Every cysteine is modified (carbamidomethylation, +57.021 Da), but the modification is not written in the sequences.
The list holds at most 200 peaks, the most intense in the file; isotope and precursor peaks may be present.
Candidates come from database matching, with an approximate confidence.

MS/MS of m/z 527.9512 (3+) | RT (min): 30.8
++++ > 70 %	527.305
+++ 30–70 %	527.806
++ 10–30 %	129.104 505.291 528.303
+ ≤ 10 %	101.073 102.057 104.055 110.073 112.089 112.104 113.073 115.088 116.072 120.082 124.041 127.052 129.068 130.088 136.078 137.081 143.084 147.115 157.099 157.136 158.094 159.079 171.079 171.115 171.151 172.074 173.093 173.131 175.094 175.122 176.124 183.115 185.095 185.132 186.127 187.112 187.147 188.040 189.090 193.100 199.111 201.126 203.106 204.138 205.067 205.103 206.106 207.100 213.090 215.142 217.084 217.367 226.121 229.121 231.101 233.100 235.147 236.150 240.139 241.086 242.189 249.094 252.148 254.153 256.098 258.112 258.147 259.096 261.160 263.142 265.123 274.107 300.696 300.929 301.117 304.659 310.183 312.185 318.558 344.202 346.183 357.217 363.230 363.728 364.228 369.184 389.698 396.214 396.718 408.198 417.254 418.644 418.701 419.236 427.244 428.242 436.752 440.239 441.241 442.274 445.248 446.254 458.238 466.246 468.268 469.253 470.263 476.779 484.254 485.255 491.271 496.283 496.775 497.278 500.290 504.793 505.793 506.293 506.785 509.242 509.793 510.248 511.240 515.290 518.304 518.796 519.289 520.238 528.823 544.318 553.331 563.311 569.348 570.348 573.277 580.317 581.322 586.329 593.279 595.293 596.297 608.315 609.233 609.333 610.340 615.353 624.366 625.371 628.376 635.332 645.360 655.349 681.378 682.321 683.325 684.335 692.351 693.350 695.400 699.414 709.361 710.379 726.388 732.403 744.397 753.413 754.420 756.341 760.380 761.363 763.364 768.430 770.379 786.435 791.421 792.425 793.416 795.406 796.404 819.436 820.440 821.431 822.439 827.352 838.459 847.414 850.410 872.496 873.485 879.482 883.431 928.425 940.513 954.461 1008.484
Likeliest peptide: LKDGTLASSTVTM(ox)NK (high)
Formula: C65H116N18O25S; Monoisotopic mass: 1580.8080 Da; Precursor mass error: +15.0 ppm; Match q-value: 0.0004; Source protein: N-acetylglucosamine-6-phosphate deacetylase (nagA, A0AAW9JMH8); Residues: 305-319; Species: Carnobacterium maltaromaticum; Precursor neutral mass: 1580.832 Da; Stretches of unproven order: L1-K2, G4-T5
Fragment matches:
ion	m/z
imm. M	104.055
y1-H2O	129.104
y1-NH3	130.088
y1	147.115
b4-NH3^2	199.111
b2	242.189
b5^2	258.147
y2	261.160
y5^2	304.659
y6-H2O^2	346.183
b3	357.217
y7-H2O^2	389.698
y3	408.198
b9-H2O^2	428.242
y4-CH4SO	445.248
y4-CH4SO iso1	446.254
b5-H2O	497.278
y4	509.242
y4 iso1	510.248
b5	515.290
y5-CH4SO	544.318
y5	608.315
b6	628.376
b7	699.414
y6	709.361
y7-CH4SO	732.403
b8-H2O	768.430
p^2	791.421
y7	796.404
y8-CH4SO	819.436
y8-CH4SO iso1	820.440
b9	873.485
y8	883.431
y9	954.461
Likely also present: EEISEQYR, 2+, precursor 527.25. Ions: y1 175.122, b2 259.096, y3 466.246, y4 595.293, y5 682.321, y6 795.406

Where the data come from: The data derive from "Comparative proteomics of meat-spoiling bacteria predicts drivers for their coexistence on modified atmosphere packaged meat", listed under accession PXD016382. Conditions of this sample: material: bacterial cells; medium: meat simulation medium; time: exponential growth phase. The peptides come from proteins digested with trypsin. The instrument was Q Exactive HF-X, and the fragmentation method was HCD.